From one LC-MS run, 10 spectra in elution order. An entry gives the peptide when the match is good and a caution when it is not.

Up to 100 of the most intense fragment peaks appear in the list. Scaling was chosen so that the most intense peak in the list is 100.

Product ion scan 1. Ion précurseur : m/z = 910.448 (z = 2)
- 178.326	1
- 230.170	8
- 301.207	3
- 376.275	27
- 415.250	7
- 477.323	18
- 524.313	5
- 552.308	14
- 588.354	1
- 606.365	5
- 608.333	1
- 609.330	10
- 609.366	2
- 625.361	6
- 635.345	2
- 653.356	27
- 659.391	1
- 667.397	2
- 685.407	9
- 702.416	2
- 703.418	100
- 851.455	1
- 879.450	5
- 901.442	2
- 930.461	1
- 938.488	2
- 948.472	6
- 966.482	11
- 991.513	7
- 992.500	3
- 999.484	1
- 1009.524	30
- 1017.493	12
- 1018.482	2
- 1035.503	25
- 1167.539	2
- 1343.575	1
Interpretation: [+229.1629]-ANHTPESC[+47.9847]PETK[+229.1629]
ID confidence: 90%
Alternative assignments: none found
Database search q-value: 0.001
From protein: Titin (Ttn, A2ASS6)
Protein positions: 18951-18962
Residues whose order the peaks leave open: P5-E6
Annotation: {"whole tag": 230.170, "b1+": 301.207, "y1+": 376.275, "b2+": 415.250, "y2+": 477.323, "a3+": 524.313, "b3+": 552.308, "y3-H2O+": 588.354, "y3+": 606.365, "a4+": 625.361, "b4-H2O+": 635.345, "b4+": 653.356, "y4-H2O+": 685.407, "y4+": 703.418, "a6+": 851.455, "b6+": 879.450, "precursor-H2O++": 901.442, "a7+": 938.488, "b7-H2O+": 948.472, "b7+": 966.482, "y8+": 1167.539, "b10+": 1343.575}

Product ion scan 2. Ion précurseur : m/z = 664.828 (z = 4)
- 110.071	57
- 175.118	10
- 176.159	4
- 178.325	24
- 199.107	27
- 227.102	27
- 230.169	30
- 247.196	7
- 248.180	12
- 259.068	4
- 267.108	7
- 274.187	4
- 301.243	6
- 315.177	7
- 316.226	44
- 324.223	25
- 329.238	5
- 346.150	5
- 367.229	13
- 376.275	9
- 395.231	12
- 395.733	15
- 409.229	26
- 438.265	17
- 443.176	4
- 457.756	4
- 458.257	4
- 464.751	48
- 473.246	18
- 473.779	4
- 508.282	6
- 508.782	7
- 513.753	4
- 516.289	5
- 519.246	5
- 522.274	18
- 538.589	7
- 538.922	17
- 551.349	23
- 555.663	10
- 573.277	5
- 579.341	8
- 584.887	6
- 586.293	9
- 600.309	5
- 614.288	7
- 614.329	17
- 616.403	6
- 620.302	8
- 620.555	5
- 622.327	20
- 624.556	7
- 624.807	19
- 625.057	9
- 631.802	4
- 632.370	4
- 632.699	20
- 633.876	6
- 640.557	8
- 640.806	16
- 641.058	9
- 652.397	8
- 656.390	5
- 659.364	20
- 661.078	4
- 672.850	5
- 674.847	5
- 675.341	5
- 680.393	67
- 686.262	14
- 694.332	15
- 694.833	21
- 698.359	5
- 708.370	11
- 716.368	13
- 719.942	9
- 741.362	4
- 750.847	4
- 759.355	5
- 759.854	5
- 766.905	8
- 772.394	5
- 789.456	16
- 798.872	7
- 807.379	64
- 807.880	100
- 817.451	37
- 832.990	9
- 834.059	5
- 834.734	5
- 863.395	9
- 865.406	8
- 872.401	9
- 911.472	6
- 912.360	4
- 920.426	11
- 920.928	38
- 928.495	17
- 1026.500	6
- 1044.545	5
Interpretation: [+229.1629]-HALEHPEPESEQN[+0.9840]GLERPGSGR
ID confidence: 98%
Alternative assignments: none found
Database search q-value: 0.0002
From protein: Ankyrin repeat domain-containing protein 2 (Ankrd2, Q9WV06)
Protein positions: 298-319
Residues whose order the peaks leave open: P8-E9, S10-E11, Q12-N13, G14-E16, P18-G21
Annotation: {"H immonium": 110.071, "y1+": 175.118, "whole tag": 230.169, "y6++": 315.177, "b1+": 367.229, "b5++": 409.229, "b2+": 438.265, "internal-EPES": 443.176, "b6++": 457.756, "b6++ isotope": 458.257, "y9++": 464.751, "y5+": 473.246, "y10-NH3++": 513.753, "b7++": 522.274, "b3+": 551.349, "y11++": 586.293, "a4+": 652.397, "b4+": 680.393, "internal-PESEQN[+0.9840]": 686.262, "y13++": 694.332, "y13++ isotope": 694.833, "y7-NH3+": 741.362, "a5+": 789.456, "b12-NH3++": 798.872, "b5+": 817.451, "y9-NH3+": 911.472, "y17++": 920.426, "y9+": 928.495, "y10-NH3+": 1026.500}

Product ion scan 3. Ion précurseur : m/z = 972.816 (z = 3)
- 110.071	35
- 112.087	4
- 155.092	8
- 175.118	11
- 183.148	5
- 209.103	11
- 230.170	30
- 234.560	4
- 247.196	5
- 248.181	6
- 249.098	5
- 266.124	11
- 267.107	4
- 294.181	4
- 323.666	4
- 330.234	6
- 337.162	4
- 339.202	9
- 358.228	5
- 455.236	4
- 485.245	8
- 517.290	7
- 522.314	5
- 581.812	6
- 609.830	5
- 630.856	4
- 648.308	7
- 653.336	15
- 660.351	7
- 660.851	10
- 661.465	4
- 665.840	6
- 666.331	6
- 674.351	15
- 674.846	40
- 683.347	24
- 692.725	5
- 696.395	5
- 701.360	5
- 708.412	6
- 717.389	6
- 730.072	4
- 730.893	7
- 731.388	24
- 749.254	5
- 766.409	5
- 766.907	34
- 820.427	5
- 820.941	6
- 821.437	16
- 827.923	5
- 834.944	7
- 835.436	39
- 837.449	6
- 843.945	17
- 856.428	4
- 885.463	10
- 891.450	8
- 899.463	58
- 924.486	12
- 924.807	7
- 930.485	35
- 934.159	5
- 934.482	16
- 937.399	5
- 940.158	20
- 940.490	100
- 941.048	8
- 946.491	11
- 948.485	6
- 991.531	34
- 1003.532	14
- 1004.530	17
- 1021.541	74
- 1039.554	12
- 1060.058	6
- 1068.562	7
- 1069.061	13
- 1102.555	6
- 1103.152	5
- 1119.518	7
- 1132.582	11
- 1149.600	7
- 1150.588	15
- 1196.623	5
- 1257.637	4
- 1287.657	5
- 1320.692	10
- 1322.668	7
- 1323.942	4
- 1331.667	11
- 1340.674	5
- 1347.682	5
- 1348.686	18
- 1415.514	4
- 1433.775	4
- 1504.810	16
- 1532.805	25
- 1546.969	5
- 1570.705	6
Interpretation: [+229.1629]-QGHREPVQ[+0.9840]GEIAHQPLQPTGPSS[+79.9663]R
ID confidence: 85%
Alternative assignments: none found
From protein: Histidine-rich calcium-binding protein (Hrc, Q9WVE4)
Protein positions: 495-518
Residues whose order the peaks leave open: G2-R4, P6-V7, G9-E10, P15-L16, P18-S23
Annotation: {"H immonium": 110.071, "R-NH3 immonium": 112.087, "y1+": 175.118, "internal-AH": 209.103, "whole tag": 230.170, "internal-HQ": 266.124, "a1+": 330.234, "internal-AHQ": 337.162, "internal-QPL": 339.202, "b1+": 358.228, "y5-H3PO4+": 485.245, "b7++": 517.290, "b8++": 581.812, "b10-H2O++": 665.840, "b10-NH3++": 666.331, "b10++": 674.846, "y7-H3PO4+": 683.347, "b4+": 708.412, "b11++": 731.388, "b12++": 766.907, "b5-NH3+": 820.427, "b13++": 835.436, "b5+": 837.449, "b14++": 899.463, "y9-H3PO4+": 924.486, "precursor-H3PO4+++": 940.158, "b16++": 1004.530, "y10-H3PO4+": 1021.541, "b17-NH3++": 1060.058, "b17++": 1068.562, "b17++ isotope": 1069.061, "y10+": 1119.518, "y11-H3PO4+": 1149.600, "a10+": 1320.692, "b23-H3PO4++": 1322.668, "b10-NH3+": 1331.667, "b10+": 1348.686, "a12+": 1504.810, "b12+": 1532.805}

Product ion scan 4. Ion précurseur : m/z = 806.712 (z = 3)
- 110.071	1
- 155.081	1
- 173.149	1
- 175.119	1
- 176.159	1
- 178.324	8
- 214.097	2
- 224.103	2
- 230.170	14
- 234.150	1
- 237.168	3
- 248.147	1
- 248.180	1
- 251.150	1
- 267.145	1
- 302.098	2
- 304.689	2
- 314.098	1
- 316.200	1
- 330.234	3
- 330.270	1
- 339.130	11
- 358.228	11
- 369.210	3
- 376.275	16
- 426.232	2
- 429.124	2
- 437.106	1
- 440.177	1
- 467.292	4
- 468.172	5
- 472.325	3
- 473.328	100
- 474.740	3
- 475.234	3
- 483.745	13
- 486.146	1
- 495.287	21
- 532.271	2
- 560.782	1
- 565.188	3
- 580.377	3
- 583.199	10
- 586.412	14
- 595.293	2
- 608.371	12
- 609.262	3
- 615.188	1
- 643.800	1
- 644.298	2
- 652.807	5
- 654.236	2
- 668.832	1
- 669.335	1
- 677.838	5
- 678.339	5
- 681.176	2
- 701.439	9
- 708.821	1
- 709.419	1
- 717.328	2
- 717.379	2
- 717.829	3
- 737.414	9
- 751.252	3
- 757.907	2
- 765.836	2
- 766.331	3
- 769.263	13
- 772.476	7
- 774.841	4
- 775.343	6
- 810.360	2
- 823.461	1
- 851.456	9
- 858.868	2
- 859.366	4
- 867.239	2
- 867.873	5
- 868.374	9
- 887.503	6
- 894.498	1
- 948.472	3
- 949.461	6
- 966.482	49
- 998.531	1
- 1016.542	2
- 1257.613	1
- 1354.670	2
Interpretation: [+229.1629]-QHLENDPGS[+79.9663]N[+0.9840]EDADIPK[+229.1629]
ID confidence: 90%
Alternative assignments: none found
From protein: Thioredoxin-like protein 1 (Txnl1, Q8CDN6)
Protein positions: 105-121
Residues whose order the peaks leave open: S9-N10
Annotation: {"H immonium": 110.071, "internal-PG": 155.081, "whole tag": 230.170, "y2++": 237.168, "b2++": 248.147, "internal-HL": 251.150, "internal-DAD": 302.098, "b3++": 304.689, "a1+": 330.234, "b1+": 358.228, "b4++": 369.210, "y1+": 376.275, "b5++": 426.232, "internal-DPGS[+79.9663]": 437.106, "a2+": 467.292, "y2+": 473.328, "b6-H2O++": 474.740, "b6-NH3++": 475.234, "b6++": 483.745, "b2+": 495.287, "b7++": 532.271, "b8++": 560.782, "a3+": 580.377, "y3+": 586.412, "b9-H3PO4++": 595.293, "b3+": 608.371, "b10-H3PO4++": 652.807, "y11-H3PO4++": 677.838, "y11-H3PO4++ isotope": 678.339, "internal-PGS[+79.9663]N[+0.9840]ED": 681.176, "y4+": 701.439, "a4+": 709.419, "b11-H3PO4++": 717.328, "b11-H3PO4++ isotope": 717.829, "b4+": 737.414, "y5+": 772.476, "b12-H3PO4++": 774.841, "b12-H3PO4++ isotope": 775.343, "b13-H3PO4++": 810.360, "a5+": 823.461, "b5+": 851.456, "b14-H3PO4++": 867.873, "b14-H3PO4++ isotope": 868.374, "y6+": 887.503, "b6-H2O+": 948.472, "b6-NH3+": 949.461, "b6+": 966.482, "y7-H2O+": 998.531, "y7+": 1016.542, "y10-H3PO4+": 1257.613, "y11-H3PO4+": 1354.670}

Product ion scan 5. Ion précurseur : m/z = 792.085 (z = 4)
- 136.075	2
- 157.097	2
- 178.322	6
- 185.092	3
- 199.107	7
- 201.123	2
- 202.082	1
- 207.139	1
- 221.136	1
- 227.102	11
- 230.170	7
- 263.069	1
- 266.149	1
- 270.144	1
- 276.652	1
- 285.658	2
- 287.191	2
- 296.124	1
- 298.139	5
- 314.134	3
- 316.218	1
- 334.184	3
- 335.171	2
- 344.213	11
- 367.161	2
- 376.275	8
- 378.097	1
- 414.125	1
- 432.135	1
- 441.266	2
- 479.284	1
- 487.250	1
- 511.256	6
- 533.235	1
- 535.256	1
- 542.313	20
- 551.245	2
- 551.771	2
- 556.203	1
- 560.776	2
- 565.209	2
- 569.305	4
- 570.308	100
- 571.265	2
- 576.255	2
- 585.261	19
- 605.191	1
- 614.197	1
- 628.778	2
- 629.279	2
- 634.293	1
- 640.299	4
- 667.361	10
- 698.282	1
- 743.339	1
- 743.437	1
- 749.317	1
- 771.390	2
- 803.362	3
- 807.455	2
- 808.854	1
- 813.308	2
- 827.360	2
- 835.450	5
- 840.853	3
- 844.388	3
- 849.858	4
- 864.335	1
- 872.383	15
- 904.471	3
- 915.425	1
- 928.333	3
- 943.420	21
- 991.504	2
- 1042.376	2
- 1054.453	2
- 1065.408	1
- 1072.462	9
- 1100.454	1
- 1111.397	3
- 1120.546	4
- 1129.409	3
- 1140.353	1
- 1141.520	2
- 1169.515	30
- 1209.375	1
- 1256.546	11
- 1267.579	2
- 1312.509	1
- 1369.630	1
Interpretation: [+229.1629]-GGPEPPASSEMDDN[+0.9840]SLSPEAC[+45.9877]YEC[+45.9877]K[+229.1629] as its M+1 isotope
ID confidence: 70%
Alternative assignments: [+229.1629]-GGPEPPASSEMDDNSLSPEAC[+45.9877]YEC[+45.9877]K[+229.1629] as its M+2 isotope, 20%
From protein: Fibrillin-1 (Fbn1, Q61554)
Protein positions: 2697-2721
Annotation, assuming the first: {"Y immonium": 136.075, "whole tag": 230.170, "internal-PPA": 266.149, "b1+": 287.191, "internal-SPE-H2O": 296.124, "internal-PEA": 298.139, "internal-SPE": 314.134, "a2+": 316.218, "b2+": 344.213, "y1+": 376.275, "b3+": 441.266, "a4+": 542.313, "b4+": 570.308, "b5+": 667.361, "a7+": 807.455, "b7+": 835.450, "b8-H2O+": 904.471, "b9-H2O+": 991.504, "b10-H2O+": 1120.546}

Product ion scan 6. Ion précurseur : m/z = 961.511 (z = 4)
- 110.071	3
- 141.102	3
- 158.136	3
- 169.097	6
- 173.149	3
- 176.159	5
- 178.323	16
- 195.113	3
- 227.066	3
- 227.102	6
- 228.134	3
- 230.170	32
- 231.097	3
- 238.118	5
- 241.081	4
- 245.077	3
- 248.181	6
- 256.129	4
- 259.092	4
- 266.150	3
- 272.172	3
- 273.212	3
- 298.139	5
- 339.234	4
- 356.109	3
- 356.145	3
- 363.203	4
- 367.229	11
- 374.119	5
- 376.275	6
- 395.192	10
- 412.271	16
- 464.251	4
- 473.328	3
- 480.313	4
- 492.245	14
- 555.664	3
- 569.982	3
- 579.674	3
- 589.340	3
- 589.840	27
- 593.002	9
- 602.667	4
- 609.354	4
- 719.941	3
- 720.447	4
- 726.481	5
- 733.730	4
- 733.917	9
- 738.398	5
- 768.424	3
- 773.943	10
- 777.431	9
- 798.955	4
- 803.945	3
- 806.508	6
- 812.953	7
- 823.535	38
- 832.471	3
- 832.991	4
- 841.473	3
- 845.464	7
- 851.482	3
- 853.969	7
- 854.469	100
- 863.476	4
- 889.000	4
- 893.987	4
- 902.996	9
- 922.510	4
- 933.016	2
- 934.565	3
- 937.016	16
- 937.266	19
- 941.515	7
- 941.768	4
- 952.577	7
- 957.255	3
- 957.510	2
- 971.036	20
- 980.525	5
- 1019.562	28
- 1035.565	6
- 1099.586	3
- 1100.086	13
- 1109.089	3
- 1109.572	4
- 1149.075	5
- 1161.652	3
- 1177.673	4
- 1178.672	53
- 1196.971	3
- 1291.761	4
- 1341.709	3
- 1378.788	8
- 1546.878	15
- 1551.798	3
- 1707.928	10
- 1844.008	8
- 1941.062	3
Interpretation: [+229.1629]-HLEELEEK[+229.1629]SATPPPAEPAS[+79.9663]LPQ[+0.9840]EPPK[+229.1629]PR
ID confidence: 80%
Alternative assignments: [+229.1629]-HLEELEEK[+229.1629]SAT[+79.9663]PPPAEPASLPQEPPK[+229.1629]PR as its M+1 isotope, 10%
From protein: Ras GTPase-activating protein-binding protein 2 (G3bp2, Q3U931)
Protein positions: 217-244
Annotation, assuming the first: {"H immonium": 110.071, "internal-PA-CO": 141.102, "internal-PA": 169.097, "internal-PP": 195.113, "internal-EP": 227.102, "whole tag": 230.170, "internal-EE-CO": 231.097, "internal-EE-H2O": 241.081, "internal-EE": 259.092, "internal-PPA": 266.150, "y2+": 272.172, "internal-PAE": 298.139, "a1+": 339.234, "internal-PQ[+0.9840]E": 356.145, "internal-PPPA": 363.203, "b1+": 367.229, "internal-PPAE": 395.192, "y5++": 412.271, "b2+": 480.313, "internal-PPPAE": 492.245, "y8++": 589.840, "b3+": 609.354, "y4+": 726.481, "b8++": 733.917, "b4+": 738.398, "b9-H2O++": 768.424, "b9++": 777.431, "b10-H2O++": 803.945, "y5-NH3+": 806.508, "b10++": 812.953, "y5+": 823.535, "b5+": 851.482, "b11-H2O++": 854.469, "b11++": 863.476, "b12-H2O++": 902.996, "y6-H2O+": 934.565, "precursor-H3PO4++++": 937.016, "precursor-H3PO4++++ isotope": 937.266, "y6+": 952.577, "precursor-NH3++++": 957.255, "precursor-NH3++++ isotope": 957.510, "b6+": 980.525, "b15-H2O++": 1035.565, "b16-H2O++": 1100.086, "b16++": 1109.089, "b7+": 1109.572, "y8-NH3+": 1161.652, "y8+": 1178.672, "y9+": 1291.761, "b11-H2O+": 1707.928}

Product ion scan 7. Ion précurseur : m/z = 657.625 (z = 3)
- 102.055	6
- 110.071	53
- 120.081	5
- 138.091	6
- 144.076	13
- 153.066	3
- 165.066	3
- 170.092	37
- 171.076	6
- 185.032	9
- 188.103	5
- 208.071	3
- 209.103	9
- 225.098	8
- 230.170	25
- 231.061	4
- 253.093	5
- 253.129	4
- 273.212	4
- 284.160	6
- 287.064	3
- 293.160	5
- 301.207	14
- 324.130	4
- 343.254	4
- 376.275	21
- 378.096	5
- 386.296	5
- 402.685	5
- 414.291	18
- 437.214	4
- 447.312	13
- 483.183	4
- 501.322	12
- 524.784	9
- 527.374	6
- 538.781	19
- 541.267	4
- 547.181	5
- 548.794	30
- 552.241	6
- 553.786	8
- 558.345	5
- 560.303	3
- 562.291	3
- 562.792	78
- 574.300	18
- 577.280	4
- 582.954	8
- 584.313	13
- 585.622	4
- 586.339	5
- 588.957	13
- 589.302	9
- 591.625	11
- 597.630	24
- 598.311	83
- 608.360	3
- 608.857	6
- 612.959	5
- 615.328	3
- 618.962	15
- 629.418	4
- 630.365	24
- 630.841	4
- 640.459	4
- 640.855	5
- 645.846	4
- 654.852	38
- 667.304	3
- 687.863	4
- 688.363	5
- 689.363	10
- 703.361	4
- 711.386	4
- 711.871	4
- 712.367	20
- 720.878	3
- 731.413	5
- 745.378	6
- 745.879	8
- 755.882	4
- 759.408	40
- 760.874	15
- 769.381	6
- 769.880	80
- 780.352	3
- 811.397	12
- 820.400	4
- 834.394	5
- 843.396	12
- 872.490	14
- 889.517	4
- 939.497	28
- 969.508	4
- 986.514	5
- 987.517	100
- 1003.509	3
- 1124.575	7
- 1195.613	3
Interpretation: [+229.1629]-AISEELDHALNDM[+15.9949]T[+79.9663]S
ID confidence: 95%
Alternative assignments: none found
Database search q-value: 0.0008
From protein: Tropomyosin alpha-1 chain (Tpm1, P58771)
Protein positions: 269-283
Residues whose order the peaks leave open: T14-S15
Annotation: {"E immonium": 102.055, "H immonium": 110.071, "internal-HA": 209.103, "internal-DH-CO": 225.098, "whole tag": 230.170, "internal-DH": 253.093, "a1+": 273.212, "y2+": 287.064, "b1+": 301.207, "internal-DHA": 324.130, "a2+": 386.296, "b2+": 414.291, "internal-LDHA": 437.214, "b3+": 501.322, "b8-H2O++": 553.786, "b8++": 562.792, "b9-H2O++": 589.302, "b9++": 598.311, "b4+": 630.365, "b10-H2O++": 645.846, "b10++": 654.852, "b11-NH3++": 703.361, "b11++": 711.871, "a5+": 731.413, "b5+": 759.408, "b12-NH3++": 760.874, "b12++": 769.381, "b13-NH3++": 834.394, "b6+": 872.490, "b7-H2O+": 969.508, "b7+": 987.517, "b8+": 1124.575, "b9+": 1195.613}

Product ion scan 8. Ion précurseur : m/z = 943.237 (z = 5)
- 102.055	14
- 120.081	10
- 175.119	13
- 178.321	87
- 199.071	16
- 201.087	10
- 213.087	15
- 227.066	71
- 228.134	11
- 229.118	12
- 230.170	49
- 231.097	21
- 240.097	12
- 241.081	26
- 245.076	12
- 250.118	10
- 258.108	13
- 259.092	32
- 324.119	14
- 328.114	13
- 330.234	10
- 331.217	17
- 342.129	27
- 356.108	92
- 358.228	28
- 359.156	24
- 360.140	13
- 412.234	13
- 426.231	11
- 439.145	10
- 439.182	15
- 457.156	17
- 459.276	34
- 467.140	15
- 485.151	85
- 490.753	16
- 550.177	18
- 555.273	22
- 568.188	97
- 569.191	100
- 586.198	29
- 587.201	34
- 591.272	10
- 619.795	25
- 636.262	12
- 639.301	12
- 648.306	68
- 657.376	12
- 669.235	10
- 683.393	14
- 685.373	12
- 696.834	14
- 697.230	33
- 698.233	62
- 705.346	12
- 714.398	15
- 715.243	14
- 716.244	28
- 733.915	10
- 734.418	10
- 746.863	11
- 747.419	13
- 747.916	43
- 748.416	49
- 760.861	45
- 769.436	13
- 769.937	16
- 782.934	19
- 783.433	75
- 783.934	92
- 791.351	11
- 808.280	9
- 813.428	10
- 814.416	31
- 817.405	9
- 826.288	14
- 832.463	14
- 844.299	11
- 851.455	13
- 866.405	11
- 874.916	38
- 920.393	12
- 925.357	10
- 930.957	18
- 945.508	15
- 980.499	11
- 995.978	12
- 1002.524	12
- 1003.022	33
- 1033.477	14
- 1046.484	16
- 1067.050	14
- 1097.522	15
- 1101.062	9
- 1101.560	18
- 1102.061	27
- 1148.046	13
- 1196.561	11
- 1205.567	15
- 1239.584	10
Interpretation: [+229.1629]-TPGATGHEEEGPQLDVEDLNTGFEGS[+79.9663]K[+229.1629]TQDIEAEASEER as its M+1 isotope
ID confidence: 60%
Alternative assignments: [+229.1629]-TPGATGHEEEGPQLDVEDLNTGFEGSK[+229.1629]T[+79.9663]QDIEAEASEER as its M+1 isotope, 35%
From protein: Isoform 2 of Sarcalumenin (Srl, Q7TQ48-1)
Protein positions: 407-445
Annotation, assuming the first: {"E immonium": 102.055, "F immonium": 120.081, "y1+": 175.119, "whole tag": 230.170, "b1+": 331.217, "b7++": 426.231, "b8++": 490.753, "b9++": 555.273, "y5+": 591.272, "b10++": 619.795, "b11-H2O++": 639.301, "b11++": 648.306, "b5+": 657.376, "b12++": 696.834, "b6+": 714.398, "b13++": 760.861, "y7+": 791.351, "b14++": 817.405, "b7+": 851.455, "b15-NH3++": 866.405, "b15++": 874.916, "y8+": 920.393, "y15-H3PO4++": 930.957, "b8+": 980.499, "y9+": 1033.477, "b18++": 1046.484, "y18-H3PO4++": 1097.522, "y19-H3PO4++": 1148.046}

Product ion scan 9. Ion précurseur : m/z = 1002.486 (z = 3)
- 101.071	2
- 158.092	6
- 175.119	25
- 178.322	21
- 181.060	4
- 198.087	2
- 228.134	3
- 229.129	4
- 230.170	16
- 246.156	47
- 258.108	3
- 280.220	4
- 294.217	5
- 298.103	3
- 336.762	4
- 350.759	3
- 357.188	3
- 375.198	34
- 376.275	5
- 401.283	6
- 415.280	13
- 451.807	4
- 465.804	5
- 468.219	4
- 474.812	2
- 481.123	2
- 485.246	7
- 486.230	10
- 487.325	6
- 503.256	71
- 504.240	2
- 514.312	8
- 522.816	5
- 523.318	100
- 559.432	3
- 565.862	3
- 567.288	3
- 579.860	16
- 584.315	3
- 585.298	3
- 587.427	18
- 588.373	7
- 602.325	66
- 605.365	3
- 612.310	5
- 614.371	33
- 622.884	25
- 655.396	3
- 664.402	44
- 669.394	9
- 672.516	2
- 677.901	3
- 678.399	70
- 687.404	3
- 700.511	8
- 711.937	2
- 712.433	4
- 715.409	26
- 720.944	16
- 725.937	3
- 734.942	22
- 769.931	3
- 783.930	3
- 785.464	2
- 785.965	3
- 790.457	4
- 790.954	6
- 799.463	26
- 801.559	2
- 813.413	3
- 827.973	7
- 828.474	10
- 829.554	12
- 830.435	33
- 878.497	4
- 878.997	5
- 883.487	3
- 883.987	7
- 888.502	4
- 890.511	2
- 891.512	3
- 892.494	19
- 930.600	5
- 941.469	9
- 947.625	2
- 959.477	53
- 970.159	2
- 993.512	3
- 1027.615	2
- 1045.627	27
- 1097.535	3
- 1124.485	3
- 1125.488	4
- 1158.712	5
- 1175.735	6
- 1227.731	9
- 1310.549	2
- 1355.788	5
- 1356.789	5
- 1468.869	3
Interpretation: [+229.1629]-K[+229.1629]LETDLTQLQS[+79.9663]EVEDAC[+45.9877]RDAR as its M+1 isotope
ID confidence: 65%
Alternative assignments: [+229.1629]-K[+229.1629]LETDLT[+79.9663]QLQSEVEDAC[+45.9877]RDAR as its M+1 isotope, 20%
From protein: Myosin-3 (Myh3, P13541)
Protein positions: 1730-1750
Annotation, assuming the first: {"Q immonium": 101.071, "y1-NH3+": 158.092, "y1+": 175.119, "y2-NH3+": 229.129, "whole tag": 230.170, "y2+": 246.156, "b1++": 294.217, "b2++": 350.759, "b3++": 415.280, "b4++": 465.804, "b5-H2O++": 514.312, "b5++": 523.318, "a1+": 559.432, "b6++": 579.860, "b1+": 587.427, "a2+": 672.516, "b2+": 700.511, "a3+": 801.559, "b3+": 829.554, "b4+": 930.600, "b5-H2O+": 1027.615, "b5+": 1045.627, "b6+": 1158.712}

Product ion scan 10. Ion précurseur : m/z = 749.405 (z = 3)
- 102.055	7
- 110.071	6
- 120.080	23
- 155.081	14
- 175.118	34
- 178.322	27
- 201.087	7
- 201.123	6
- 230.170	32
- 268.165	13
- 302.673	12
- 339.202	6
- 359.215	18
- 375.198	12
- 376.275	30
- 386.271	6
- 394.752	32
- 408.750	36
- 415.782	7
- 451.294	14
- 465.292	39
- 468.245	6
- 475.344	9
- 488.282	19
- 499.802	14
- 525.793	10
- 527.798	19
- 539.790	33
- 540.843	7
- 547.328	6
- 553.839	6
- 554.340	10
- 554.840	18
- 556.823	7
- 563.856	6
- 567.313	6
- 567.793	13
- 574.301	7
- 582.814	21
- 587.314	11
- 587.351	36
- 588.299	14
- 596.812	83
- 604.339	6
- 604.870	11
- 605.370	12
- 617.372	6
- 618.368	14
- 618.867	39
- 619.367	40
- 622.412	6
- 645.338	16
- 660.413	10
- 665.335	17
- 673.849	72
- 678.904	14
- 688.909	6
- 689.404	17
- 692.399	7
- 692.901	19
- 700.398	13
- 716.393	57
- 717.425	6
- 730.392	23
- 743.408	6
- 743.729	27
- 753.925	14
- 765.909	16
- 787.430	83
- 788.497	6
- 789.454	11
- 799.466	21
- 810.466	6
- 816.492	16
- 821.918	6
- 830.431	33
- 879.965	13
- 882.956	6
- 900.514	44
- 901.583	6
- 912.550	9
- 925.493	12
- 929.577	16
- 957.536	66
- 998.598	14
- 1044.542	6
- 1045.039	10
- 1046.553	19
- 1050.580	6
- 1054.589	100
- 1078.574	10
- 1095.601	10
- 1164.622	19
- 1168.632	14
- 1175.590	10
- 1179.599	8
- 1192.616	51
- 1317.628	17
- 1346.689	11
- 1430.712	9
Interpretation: [+229.1629]-RW[+31.9898]LVLC[+45.9877]NPGLAEVIAER
ID confidence: 90%
Alternative assignments: none found
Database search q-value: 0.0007
From protein: Glycogen phosphorylase, muscle form (Pygm, Q9WUB3)
Protein positions: 491-507
Residues whose order the peaks leave open: A15-E16
Annotation: {"E immonium": 102.055, "internal-PG": 155.081, "y1+": 175.118, "internal-AE": 201.087, "whole tag": 230.170, "internal-PGL": 268.165, "b2++": 302.673, "internal-PGLA": 339.202, "b3++": 359.215, "y3+": 375.198, "b1+": 386.271, "b4++": 408.750, "b5++": 465.292, "internal-PGLAE": 468.245, "y4+": 488.282, "y10++": 527.798, "b6++": 539.790, "internal-PGLAEV": 567.313, "b2-NH3+": 587.314, "y5+": 587.351, "b7-NH3++": 588.299, "b7++": 596.812, "b2+": 604.339, "b8++": 645.338, "b9-NH3++": 665.335, "b9++": 673.849, "b3-NH3+": 700.398, "y6+": 716.393, "b3+": 717.425, "b10++": 730.392, "precursor-NH3+++": 743.729, "b11++": 765.909, "y7+": 787.430, "a4+": 788.497, "b4-NH3+": 799.466, "b4+": 816.492, "b12-NH3++": 821.918, "b12++": 830.431, "b13++": 879.965, "y8+": 900.514, "a5+": 901.583, "b5-NH3+": 912.550, "b5+": 929.577, "y9+": 957.536, "a6+": 1050.580, "y10+": 1054.589, "b6+": 1078.574, "a7+": 1164.622, "y11+": 1168.632, "b7-NH3+": 1175.590, "b7+": 1192.616, "y12+": 1317.628, "b9+": 1346.689, "y13+": 1430.712}

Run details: Sample source (organism): Mus musculus. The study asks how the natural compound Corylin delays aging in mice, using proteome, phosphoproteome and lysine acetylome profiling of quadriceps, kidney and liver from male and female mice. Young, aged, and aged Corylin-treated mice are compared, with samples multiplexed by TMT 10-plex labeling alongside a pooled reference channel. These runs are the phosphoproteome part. Recorded for this sample: strain: C57BL/6J; material: quadriceps muscle; extract: TiO2 phosphopeptide enrichment (acetyl-lysine flow-through); sex: female; mixed groups: young, aged, aged + Corylin, pooled reference. enzyme=trypsin. Acquired on Orbitrap Fusion Lumos.